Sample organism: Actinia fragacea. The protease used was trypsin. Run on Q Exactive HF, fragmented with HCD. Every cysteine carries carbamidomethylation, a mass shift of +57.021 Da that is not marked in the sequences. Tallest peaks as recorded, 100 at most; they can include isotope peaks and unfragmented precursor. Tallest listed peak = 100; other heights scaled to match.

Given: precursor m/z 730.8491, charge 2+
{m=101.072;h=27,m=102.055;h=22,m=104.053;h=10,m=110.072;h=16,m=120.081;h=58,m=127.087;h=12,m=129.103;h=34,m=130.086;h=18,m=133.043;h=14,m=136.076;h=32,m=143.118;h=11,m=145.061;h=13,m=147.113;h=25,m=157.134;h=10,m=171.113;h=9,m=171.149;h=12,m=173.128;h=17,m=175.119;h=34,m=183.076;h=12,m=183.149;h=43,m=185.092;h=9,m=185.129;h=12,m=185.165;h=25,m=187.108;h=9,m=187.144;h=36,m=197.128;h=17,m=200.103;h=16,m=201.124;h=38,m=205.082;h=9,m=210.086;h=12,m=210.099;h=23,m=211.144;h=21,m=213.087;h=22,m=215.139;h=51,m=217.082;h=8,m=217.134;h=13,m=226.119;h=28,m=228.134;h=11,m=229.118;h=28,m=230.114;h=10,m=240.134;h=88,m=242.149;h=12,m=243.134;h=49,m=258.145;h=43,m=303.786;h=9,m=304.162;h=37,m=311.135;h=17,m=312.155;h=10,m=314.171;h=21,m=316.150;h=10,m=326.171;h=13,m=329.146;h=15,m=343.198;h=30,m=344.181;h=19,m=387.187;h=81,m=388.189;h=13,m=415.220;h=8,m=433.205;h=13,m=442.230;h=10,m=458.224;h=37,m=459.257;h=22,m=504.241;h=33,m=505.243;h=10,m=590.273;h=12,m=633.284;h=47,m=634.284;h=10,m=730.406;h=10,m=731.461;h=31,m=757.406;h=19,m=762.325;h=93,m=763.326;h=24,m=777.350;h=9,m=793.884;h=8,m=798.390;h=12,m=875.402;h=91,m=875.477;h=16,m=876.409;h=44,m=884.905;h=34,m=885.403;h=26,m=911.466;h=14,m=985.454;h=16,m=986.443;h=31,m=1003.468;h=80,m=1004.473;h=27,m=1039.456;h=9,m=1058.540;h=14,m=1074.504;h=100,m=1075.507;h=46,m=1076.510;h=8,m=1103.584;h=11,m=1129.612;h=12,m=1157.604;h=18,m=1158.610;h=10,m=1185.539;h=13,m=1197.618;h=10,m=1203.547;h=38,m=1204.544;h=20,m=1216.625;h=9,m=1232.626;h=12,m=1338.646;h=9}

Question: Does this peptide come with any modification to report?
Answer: Yes, it has carbamylation on the N-terminus.

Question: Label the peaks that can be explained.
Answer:
175.12 → y1
304.16 → y2
433.21 → y3
504.24 → y4
633.28 → y5
762.33 → y6
875.40 → y7
1003.47 → y8
1074.50 → y9
1203.55 → y10
145.06 → b1
258.15 → b2
387.19 → b3
458.22 → b4
985.45 → y8-H2O
986.44 → y8-NH3
1185.54 → y10-H2O
240.13 → b2-H2O
311.14 → internal EAQ-H2O
314.17 → internal LEA
329.15 → internal EAQ
442.23 → internal LEAQ
101.07 → imm. Q
102.06 → imm. E
388.19 → b3 iso1
505.24 → y4 iso1
634.28 → y5 iso1
763.33 → y6 iso1
876.41 → y7 iso1
1004.47 → y8 iso1
1075.51 → y9 iso1
1076.51 → y9 iso2
1204.54 → y10 iso1

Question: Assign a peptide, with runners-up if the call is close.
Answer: [+43.0058]-TLEAQLEEAEER [very likely, 90%]

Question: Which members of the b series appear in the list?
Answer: b1, b2, b3 and b4.